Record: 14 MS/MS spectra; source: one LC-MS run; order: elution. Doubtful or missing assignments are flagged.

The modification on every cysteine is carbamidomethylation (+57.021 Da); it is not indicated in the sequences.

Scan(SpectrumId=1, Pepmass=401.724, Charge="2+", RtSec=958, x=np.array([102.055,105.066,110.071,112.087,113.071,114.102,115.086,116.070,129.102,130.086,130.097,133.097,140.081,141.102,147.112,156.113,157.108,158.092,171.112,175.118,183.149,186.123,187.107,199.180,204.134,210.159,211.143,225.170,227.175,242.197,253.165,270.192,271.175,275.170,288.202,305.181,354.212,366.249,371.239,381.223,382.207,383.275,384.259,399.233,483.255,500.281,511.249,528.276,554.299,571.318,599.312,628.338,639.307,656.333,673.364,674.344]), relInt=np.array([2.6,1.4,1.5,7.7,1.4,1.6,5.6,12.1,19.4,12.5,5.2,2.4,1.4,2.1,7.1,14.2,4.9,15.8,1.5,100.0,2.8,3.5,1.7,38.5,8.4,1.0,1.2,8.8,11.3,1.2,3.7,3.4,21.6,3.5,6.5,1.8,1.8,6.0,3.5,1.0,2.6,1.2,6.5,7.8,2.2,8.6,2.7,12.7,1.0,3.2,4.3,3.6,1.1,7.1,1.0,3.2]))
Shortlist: unassigned

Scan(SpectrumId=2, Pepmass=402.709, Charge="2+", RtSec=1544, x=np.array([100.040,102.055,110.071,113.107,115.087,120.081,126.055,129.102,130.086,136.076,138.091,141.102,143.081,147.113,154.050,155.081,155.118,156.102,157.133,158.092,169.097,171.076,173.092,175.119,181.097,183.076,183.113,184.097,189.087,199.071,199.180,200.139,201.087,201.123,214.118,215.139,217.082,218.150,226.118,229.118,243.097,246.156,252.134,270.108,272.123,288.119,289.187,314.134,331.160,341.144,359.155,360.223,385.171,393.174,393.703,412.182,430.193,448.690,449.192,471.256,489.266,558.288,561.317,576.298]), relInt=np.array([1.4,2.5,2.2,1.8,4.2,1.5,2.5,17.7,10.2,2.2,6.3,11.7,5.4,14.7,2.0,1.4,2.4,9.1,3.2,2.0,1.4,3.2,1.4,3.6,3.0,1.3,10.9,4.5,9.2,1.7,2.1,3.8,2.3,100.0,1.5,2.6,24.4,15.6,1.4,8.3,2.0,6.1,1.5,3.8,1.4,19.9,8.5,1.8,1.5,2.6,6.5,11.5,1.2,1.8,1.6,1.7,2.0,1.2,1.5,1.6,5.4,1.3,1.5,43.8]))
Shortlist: {"DLSEAAAK": "very strong, 99%"}
Intensity explained: 75%; Cleavages seen: 6 of 7
Peak annotations:
147.11	y1
218.15	y2
289.19	y3
360.22	y4
489.27	y5
576.30	y6
229.12	b2
129.10	y1-H2O
130.09	y1-NH3
200.14	y2-H2O
471.26	y5-H2O
558.29	y6-H2O
201.12	a2
393.70	parent-H2O^2
115.09	internal-AA-CO
143.08	internal-AA
173.09	internal-EA-CO
183.08	internal-EA-H2O
189.09	internal-SE-CO
199.07	internal-SE-H2O
201.09	internal-EA
214.12	internal-AAA
217.08	internal-SE
270.11	internal-SEA-H2O
272.12	internal-EAA
288.12	internal-SEA
359.16	internal-SEAA
102.06	immonium E

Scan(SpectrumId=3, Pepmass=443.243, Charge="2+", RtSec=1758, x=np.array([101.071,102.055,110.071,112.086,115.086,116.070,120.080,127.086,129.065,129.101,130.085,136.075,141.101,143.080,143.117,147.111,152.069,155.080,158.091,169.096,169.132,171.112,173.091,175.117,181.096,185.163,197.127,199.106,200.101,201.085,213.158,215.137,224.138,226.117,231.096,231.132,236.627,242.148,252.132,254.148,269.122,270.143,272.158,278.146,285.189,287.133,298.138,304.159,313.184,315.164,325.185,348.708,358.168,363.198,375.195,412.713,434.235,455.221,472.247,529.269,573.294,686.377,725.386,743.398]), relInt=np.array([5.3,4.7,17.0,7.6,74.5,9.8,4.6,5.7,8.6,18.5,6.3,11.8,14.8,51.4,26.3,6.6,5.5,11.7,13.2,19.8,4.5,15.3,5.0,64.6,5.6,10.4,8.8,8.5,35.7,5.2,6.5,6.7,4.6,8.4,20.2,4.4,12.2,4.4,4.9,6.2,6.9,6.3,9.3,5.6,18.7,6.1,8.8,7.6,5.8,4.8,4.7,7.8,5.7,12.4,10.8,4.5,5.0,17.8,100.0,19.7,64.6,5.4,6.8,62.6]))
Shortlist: {"AAGLTPAER": "very strong, 99%"}
Intensity explained: 79%; Cleavages seen: 7 of 8
Peak annotations:
175.12	y1
304.16	y2
375.20	y3
472.25	y4
236.63	y4^2
573.29	y5
686.38	y6
743.40	y7
143.08	b2
200.10	b3
313.18	b4
158.09	y1-NH3
287.13	y2-NH3
358.17	y3-NH3
455.22	y4-NH3
278.15	y5-H2O^2
725.39	y7-H2O
363.20	y7-H2O^2
115.09	a2
285.19	a4
434.24	parent-H2O^2
101.07	internal-AG-CO
129.07	internal-AG
141.10	internal-PA-CO
143.12	internal-GL-CO
169.10	internal-PA
171.11	internal-GL
173.09	internal-AE-CO
181.10	internal-TP-H2O
197.13	internal-LT-H2O
199.11	internal-TP
201.09	internal-AE
215.14	internal-LT
242.15	internal-AGL
252.13	internal-TPA-H2O
254.15	internal-GLT-H2O
270.14	internal-TPA
272.16	internal-GLT
298.14	internal-PAE
102.06	immonium E
112.09	immonium R-NH3

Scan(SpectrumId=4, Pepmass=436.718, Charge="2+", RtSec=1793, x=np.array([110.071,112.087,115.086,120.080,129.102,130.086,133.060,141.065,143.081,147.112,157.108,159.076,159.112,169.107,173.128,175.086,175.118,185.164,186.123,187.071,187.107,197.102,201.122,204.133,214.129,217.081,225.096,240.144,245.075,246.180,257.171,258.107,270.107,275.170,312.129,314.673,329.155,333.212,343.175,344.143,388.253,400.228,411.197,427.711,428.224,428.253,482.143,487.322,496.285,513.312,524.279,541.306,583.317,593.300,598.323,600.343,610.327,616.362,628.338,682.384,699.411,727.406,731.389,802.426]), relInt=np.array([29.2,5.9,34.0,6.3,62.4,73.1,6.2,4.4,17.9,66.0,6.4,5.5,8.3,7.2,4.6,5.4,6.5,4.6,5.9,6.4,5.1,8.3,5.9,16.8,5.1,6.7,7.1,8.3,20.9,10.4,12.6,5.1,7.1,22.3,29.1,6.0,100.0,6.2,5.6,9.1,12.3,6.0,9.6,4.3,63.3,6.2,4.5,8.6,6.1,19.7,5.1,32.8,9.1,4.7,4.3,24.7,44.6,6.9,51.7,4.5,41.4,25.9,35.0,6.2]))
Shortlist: {"DCHSLLK": "weak, 60%"}
Peak annotations:
147.11	y1
129.10	y1-H2O
130.09	y1-NH3
482.14	b4-H2O
427.71	parent-H2O^2
110.07	immonium H
Looks chimeric with: RGDVISVK [z=2] - b2 214.13, y2 246.18, b3 329.16, y3 333.21, b4 428.22, b5 541.31, b6 628.34, b7 727.41

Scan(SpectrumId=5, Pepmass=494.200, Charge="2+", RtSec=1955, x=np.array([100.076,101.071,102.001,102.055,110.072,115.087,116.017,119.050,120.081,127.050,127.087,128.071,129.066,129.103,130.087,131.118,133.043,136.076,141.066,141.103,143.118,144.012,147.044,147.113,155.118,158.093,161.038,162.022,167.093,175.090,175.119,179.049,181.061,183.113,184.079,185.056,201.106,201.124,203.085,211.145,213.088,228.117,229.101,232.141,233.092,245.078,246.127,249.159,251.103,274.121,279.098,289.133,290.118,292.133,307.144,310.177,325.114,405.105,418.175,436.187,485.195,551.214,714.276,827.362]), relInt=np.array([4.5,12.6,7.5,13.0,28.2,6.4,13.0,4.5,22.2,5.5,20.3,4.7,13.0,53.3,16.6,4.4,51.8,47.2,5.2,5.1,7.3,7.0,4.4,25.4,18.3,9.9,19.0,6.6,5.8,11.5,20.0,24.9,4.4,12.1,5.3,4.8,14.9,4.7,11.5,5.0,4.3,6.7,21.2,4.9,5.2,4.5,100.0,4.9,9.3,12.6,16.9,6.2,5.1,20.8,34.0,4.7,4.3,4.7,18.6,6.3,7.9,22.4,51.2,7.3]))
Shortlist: {"CLYDECK": "very strong, 99%"}
Intensity explained: 54%; Cleavages seen: 6 of 6
Peak annotations:
147.11	y1
307.14	y2
436.19	y3
551.21	y4
714.28	y5
827.36	y6
274.12	b2
129.10	y1-H2O
130.09	y1-NH3
289.13	y2-H2O
290.12	y2-NH3
418.18	y3-H2O
133.04	a1
246.13	a2
485.20	parent-H2O^2
245.08	internal-DE
251.10	internal-YD-CO
279.10	internal-YD
405.11	internal-DEC
102.06	immonium E
136.08	immonium Y

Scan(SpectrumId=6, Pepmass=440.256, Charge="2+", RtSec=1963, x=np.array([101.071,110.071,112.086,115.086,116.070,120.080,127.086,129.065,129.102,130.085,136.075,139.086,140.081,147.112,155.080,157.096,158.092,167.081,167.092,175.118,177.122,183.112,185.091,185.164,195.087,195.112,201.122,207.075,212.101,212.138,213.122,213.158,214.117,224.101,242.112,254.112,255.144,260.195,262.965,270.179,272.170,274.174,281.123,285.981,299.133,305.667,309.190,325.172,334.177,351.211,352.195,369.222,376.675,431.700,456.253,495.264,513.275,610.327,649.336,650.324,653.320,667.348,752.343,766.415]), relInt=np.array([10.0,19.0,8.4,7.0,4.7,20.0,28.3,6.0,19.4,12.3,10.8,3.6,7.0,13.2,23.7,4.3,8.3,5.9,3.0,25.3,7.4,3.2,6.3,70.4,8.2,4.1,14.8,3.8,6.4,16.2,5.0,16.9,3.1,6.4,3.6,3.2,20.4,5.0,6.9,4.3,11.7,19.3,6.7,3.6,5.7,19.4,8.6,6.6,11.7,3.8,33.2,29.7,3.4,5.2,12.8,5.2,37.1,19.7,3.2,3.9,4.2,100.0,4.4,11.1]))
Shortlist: {"IVGPGSPPR": "very strong, 99%"}
Intensity explained: 70%; Cleavages seen: 8 of 8
Peak annotations:
175.12	y1
272.17	y2
369.22	y3
456.25	y4
513.28	y5
610.33	y6
305.67	y6^2
667.35	y7
334.18	y7^2
766.42	y8
213.16	b2
270.18	b3
158.09	y1-NH3
255.14	y2-NH3
351.21	y3-H2O
352.20	y3-NH3
495.26	y5-H2O
649.34	y7-H2O
650.32	y7-NH3
325.17	y7-H2O^2
185.16	a2
127.09	internal-GP-CO
129.10	internal-VG-CO
155.08	internal-GP
157.10	internal-VG
167.08	internal-SP-H2O
185.09	internal-SP
195.11	internal-PP
212.10	internal-GPG
224.10	internal-PGS-H2O
242.11	internal-PGS
299.13	internal-GPGS
112.09	immonium R-NH3

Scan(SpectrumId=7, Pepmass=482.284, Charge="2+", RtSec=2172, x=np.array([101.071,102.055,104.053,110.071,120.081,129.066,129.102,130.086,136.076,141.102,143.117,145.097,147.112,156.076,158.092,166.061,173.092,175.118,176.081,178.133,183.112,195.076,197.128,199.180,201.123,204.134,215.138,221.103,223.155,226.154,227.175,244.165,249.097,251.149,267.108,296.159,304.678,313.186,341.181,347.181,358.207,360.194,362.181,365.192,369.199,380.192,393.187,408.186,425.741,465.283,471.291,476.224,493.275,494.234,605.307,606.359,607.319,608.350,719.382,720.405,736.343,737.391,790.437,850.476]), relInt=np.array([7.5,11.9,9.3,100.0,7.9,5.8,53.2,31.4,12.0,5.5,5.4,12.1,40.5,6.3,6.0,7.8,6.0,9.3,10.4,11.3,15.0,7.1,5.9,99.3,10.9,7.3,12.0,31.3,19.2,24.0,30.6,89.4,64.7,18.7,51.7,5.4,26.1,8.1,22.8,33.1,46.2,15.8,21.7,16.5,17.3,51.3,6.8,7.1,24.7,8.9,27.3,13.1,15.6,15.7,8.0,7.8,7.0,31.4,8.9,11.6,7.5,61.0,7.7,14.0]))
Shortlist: {"LLEHINPK": "very strong, 99%"}
Intensity explained: 77%; Cleavages seen: 7 of 7
Peak annotations:
147.11	y1
244.17	y2
358.21	y3
471.29	y4
608.35	y5
304.68	y5^2
737.39	y6
369.20	y6^2
850.48	y7
425.74	y7^2
227.18	b2
493.28	b4
606.36	b5
720.41	b6
129.10	y1-H2O
130.09	y1-NH3
226.15	y2-H2O
341.18	y3-NH3
719.38	y6-H2O
360.19	y6-H2O^2
199.18	a2
465.28	a4
223.16	internal-HI-CO
249.10	internal-EH-H2O
251.15	internal-HI
267.11	internal-EH
362.18	internal-LEH-H2O
365.19	internal-HIN
380.19	internal-LEH
494.23	internal-EHIN
102.06	immonium E
110.07	immonium H

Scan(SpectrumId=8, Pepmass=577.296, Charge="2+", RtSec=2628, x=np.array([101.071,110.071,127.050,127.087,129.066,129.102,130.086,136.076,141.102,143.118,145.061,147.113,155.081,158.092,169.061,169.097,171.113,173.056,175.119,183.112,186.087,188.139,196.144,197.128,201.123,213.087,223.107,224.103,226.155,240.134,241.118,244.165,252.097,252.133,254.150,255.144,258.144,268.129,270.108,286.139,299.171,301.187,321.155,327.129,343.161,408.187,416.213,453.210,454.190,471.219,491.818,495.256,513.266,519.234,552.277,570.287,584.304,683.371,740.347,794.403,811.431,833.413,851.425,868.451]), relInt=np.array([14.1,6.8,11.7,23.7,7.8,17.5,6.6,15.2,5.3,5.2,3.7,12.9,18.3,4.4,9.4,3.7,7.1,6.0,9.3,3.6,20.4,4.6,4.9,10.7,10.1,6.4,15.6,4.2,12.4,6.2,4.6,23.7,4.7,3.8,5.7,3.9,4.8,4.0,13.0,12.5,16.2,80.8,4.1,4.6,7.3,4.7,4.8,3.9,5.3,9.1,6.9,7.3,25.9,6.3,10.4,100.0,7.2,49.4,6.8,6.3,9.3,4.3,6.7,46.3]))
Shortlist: {"GDIGQIGPDGPK": "very strong, 99%"}
Intensity explained: 77%; Cleavages seen: 10 of 11
Peak annotations:
147.11	y1
244.17	y2
301.19	y3
416.21	y4
513.27	y5
570.29	y6
683.37	y7
811.43	y8
868.45	y9
173.06	b2
286.14	b3
343.16	b4
471.22	b5
584.30	b6
129.10	y1-H2O
130.09	y1-NH3
226.16	y2-H2O
495.26	y5-H2O
552.28	y6-H2O
794.40	y8-NH3
851.43	y9-NH3
268.13	b3-H2O
453.21	b5-H2O
454.19	b5-NH3
145.06	a2
258.14	a3
127.09	internal-GP-CO
143.12	internal-IG-CO
155.08	internal-GP
158.09	internal-GQ-CO
171.11	internal-IG
186.09	internal-GQ
213.09	internal-PD
270.11	internal-GPD
299.17	internal-IGQ
327.13	internal-GPDG
101.07	immonium Q

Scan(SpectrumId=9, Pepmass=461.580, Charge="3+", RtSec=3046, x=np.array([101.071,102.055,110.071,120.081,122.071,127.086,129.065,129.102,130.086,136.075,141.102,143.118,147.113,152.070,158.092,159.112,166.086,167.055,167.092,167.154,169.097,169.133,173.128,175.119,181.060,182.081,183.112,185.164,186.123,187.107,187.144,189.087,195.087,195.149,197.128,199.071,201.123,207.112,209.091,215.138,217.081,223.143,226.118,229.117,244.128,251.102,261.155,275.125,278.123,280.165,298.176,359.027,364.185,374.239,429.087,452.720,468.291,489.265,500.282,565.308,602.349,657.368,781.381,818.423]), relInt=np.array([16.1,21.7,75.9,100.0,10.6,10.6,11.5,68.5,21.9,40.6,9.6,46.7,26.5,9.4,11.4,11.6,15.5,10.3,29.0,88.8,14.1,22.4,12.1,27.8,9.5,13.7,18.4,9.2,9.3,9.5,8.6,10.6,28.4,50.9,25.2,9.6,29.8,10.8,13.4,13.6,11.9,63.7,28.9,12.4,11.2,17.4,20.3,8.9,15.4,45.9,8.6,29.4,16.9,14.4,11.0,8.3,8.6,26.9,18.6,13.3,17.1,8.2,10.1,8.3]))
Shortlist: {"GLGHTVSELDLNK": "very strong, 99%"}
Intensity explained: 27%; Cleavages seen: 6 of 12
Peak annotations:
147.11	y1
261.16	y2
374.24	y3
489.27	y4
602.35	y5
818.42	y7
565.31	b6
781.38	b8
129.10	y1-H2O
130.09	y1-NH3
244.13	y2-NH3
143.12	a2
102.06	immonium E
110.07	immonium H

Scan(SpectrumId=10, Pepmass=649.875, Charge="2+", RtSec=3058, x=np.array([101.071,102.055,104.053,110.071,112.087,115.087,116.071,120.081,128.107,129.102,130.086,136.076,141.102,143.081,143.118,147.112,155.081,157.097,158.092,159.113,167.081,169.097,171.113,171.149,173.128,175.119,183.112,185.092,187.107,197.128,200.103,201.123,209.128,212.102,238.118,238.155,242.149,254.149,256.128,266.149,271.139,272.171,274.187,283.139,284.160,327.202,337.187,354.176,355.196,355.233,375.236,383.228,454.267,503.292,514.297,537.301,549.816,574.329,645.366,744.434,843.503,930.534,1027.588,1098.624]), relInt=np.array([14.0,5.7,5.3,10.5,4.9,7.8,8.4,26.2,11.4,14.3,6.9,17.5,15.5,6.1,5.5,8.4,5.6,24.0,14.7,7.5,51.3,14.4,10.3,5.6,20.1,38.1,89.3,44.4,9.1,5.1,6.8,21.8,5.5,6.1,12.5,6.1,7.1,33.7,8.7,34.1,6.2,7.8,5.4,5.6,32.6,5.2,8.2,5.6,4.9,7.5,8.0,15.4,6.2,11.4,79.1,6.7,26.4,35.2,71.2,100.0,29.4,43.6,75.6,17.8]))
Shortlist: {"VTAPSVVAAQTVR": "very strong, 99%"}
Intensity explained: 85%; Cleavages seen: 11 of 12
Peak annotations:
175.12	y1
274.19	y2
375.24	y3
503.29	y4
574.33	y5
645.37	y6
744.43	y7
843.50	y8
930.53	y9
1027.59	y10
514.30	y10^2
1098.62	y11
549.82	y11^2
201.12	b2
158.09	y1-NH3
183.11	b2-H2O
254.15	b3-H2O
537.30	b6-H2O
173.13	a2
115.09	internal-AA-CO
141.10	internal-AP-CO
143.08	internal-AA
143.12	internal-VA-CO
157.10	internal-PS-CO
159.11	internal-SV-CO
167.08	internal-PS-H2O
169.10	internal-AP
171.11	internal-VA
185.09	internal-PS
187.11	internal-SV
200.10	internal-AQ
238.12	internal-APS-H2O
242.15	internal-VAA
256.13	internal-APS
266.15	internal-PSV-H2O
271.14	internal-AAQ
284.16	internal-PSV
355.20	internal-APSV
383.23	internal-PSVV
454.27	internal-PSVVA
101.07	immonium Q
112.09	immonium R-NH3

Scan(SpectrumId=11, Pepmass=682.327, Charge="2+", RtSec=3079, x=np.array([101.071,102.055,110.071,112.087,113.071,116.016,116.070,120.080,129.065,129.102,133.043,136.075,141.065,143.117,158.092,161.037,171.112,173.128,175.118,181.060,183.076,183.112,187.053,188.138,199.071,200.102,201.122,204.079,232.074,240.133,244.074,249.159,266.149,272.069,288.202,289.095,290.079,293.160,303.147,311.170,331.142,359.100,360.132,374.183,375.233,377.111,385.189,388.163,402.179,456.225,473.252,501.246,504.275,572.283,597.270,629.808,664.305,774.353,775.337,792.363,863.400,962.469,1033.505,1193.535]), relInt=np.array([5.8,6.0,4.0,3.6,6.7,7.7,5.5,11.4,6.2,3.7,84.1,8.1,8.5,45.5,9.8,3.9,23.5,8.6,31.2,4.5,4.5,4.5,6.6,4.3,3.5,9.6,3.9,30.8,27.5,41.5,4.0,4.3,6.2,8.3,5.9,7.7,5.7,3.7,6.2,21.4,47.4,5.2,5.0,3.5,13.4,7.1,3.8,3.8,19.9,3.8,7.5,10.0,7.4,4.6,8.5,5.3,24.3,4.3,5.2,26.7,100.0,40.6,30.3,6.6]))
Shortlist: {"GLCAVAQCESLR": "very strong, 99%"}
Intensity explained: 79%; Cleavages seen: 10 of 11
Peak annotations:
175.12	y1
288.20	y2
375.23	y3
504.28	y4
664.31	y5
792.36	y6
863.40	y7
962.47	y8
1033.51	y9
1193.54	y10
597.27	y10^2
171.11	b2
331.14	b3
402.18	b4
501.25	b5
572.28	b6
158.09	y1-NH3
774.35	y6-H2O
775.34	y6-NH3
143.12	a2
303.15	a3
374.18	a4
473.25	a5
173.13	internal-SL-CO
183.11	internal-SL-H2O
200.10	internal-AQ
201.12	internal-SL
204.08	internal-CA-CO
232.07	internal-CA
272.07	internal-CE-H2O
289.10	internal-QC
290.08	internal-CE
359.10	internal-CES-H2O
360.13	internal-AQC
377.11	internal-CES
101.07	immonium Q
102.06	immonium E
112.09	immonium R-NH3
133.04	immonium C(cam)

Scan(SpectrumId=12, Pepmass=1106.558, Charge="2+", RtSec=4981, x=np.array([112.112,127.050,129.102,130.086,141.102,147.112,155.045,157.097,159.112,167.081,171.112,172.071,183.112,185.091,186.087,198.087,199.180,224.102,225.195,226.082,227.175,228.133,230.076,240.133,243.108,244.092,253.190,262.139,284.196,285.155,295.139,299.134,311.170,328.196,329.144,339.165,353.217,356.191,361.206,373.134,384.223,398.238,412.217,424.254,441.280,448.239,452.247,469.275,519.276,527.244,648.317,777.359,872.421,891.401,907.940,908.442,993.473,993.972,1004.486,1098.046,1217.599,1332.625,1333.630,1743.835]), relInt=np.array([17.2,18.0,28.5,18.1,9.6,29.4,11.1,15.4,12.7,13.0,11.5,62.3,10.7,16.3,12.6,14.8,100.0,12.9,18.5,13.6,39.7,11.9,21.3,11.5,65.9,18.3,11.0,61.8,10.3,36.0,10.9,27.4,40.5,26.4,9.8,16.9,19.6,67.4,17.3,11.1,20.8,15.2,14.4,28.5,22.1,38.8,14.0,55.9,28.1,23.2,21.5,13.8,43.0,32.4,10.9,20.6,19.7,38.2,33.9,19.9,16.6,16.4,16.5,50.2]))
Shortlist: {"IIGNAPSGGIDNVLNEEASVDK": "very strong, 99%"}
Intensity explained: 80%; Cleavages seen: 15 of 21
Peak annotations:
147.11	y1
262.14	y2
361.21	y3
448.24	y4
519.28	y5
648.32	y6
777.36	y7
891.40	y8
1004.49	y9
1217.60	y11
1332.63	y12
1743.84	y17
872.42	y17^2
907.94	y18^2
993.47	y20^2
227.18	b2
284.20	b3
398.24	b4
469.28	b5
129.10	y1-H2O
130.09	y1-NH3
452.25	b5-NH3
199.18	a2
441.28	a5
1098.05	parent-NH3^2
157.10	internal-PS-CO
167.08	internal-PS-H2O
171.11	internal-IG
172.07	internal-GN
185.09	internal-PS
186.09	internal-NA
226.08	internal-NE-H2O
228.13	internal-LN
230.08	internal-DN
243.11	internal-GNA
244.09	internal-NE
285.16	internal-IGN
299.13	internal-PSGG
329.14	internal-DNV
356.19	internal-IGNA
373.13	internal-NEE
412.22	internal-PSGGI
527.24	internal-PSGGID
908.44	y18^2 M+1
993.97	y20^2 M+1
1333.63	y12 M+1

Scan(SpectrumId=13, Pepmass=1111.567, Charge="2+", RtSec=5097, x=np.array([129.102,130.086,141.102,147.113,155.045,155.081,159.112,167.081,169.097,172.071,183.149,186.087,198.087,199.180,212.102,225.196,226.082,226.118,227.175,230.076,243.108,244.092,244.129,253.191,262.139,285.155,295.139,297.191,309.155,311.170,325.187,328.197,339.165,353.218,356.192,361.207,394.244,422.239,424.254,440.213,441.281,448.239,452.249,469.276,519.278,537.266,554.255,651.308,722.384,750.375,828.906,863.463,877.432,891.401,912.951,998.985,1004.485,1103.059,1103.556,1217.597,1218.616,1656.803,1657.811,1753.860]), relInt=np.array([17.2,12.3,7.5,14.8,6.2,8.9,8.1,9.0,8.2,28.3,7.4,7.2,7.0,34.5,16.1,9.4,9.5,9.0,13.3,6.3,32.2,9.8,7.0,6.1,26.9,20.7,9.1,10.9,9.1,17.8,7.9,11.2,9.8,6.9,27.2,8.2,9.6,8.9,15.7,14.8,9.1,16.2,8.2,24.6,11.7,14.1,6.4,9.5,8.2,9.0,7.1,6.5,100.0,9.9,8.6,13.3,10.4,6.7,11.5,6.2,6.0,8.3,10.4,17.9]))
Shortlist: {"IIGNAPPGGIDNVLNEEASVDK": "very strong, 99%"}
Intensity explained: 76%; Cleavages seen: 13 of 21
Peak annotations:
147.11	y1
262.14	y2
361.21	y3
448.24	y4
519.28	y5
891.40	y8
1004.49	y9
1103.56	y10
1217.60	y11
1656.80	y16
828.91	y16^2
1753.86	y17
877.43	y17^2
912.95	y18^2
227.18	b2
469.28	b5
129.10	y1-H2O
130.09	y1-NH3
244.13	y2-H2O
452.25	b5-NH3
199.18	a2
441.28	a5
1103.06	parent-NH3^2
141.10	internal-AP-CO
155.08	internal-PG
169.10	internal-AP
172.07	internal-GN
186.09	internal-NA
212.10	internal-PGG
226.08	internal-NE-H2O
230.08	internal-DN
243.11	internal-GNA
244.09	internal-NE
285.16	internal-IGN
309.16	internal-PPGG
325.19	internal-PGGI
356.19	internal-IGNA
422.24	internal-PPGGI
440.21	internal-PGGID
537.27	internal-PPGGID
554.26	internal-PGGIDN
1657.81	y16 M+1

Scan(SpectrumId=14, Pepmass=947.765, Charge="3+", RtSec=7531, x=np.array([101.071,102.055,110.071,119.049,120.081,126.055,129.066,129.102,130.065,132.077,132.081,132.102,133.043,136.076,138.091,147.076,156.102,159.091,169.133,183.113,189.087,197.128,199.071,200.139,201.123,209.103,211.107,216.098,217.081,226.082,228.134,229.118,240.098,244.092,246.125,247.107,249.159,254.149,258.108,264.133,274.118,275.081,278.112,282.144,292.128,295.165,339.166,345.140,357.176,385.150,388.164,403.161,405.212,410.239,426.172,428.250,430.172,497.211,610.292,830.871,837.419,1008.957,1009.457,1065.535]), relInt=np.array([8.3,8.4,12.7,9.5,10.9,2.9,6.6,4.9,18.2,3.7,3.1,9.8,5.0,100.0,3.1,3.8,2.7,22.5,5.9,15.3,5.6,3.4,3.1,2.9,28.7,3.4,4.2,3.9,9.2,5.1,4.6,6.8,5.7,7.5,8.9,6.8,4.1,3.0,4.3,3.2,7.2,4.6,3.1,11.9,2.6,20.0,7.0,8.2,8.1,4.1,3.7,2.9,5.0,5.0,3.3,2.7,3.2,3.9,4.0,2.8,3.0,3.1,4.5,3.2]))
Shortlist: {"EVAGVSSNHALSAYNCLNEWSEQYI": "strong, 90%"}
Intensity explained: 76%; Cleavages seen: 7 of 24
Peak annotations:
132.10	y1
295.17	y2
229.12	b2
357.18	b4
1065.54	b11
830.87	b16^2
1008.96	b19^2
405.21	y3-H2O
211.11	b2-H2O
282.14	b3-H2O
339.17	b4-H2O
102.06	a1
201.12	a2
129.07	internal-AG
189.09	internal-SE-CO
199.07	internal-SE-H2O
200.14	internal-LN-CO
209.10	internal-HA
216.10	internal-NE-CO
217.08	internal-SE
226.08	internal-NE-H2O
228.13	internal-LN
240.10	internal-EQ-H2O
244.09	internal-NE
246.13	internal-WS-CO
258.11	internal-EQ
264.13	internal-QY-CO
274.12	internal-WS
275.08	internal-NC
278.11	internal-YN
292.13	internal-QY
345.14	internal-SEQ
385.15	internal-EWS-H2O
388.16	internal-NCL
403.16	internal-EWS
426.17	internal-SSNH
430.17	internal-NEW
101.07	immonium Q
110.07	immonium H
133.04	immonium C(cam)
136.08	immonium Y
159.09	immonium W
1009.46	b19^2 M+1

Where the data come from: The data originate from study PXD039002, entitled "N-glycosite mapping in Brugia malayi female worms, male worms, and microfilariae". Origin (species): Brugia malayi. Sample conditions: material: microfilariae; time: microfilariae; treatment: PNGase F deglycosylation in 18O water; extract: total tryptic peptides (no enrichment). Digestion was done with trypsin. Measured on Q Exactive (HCD).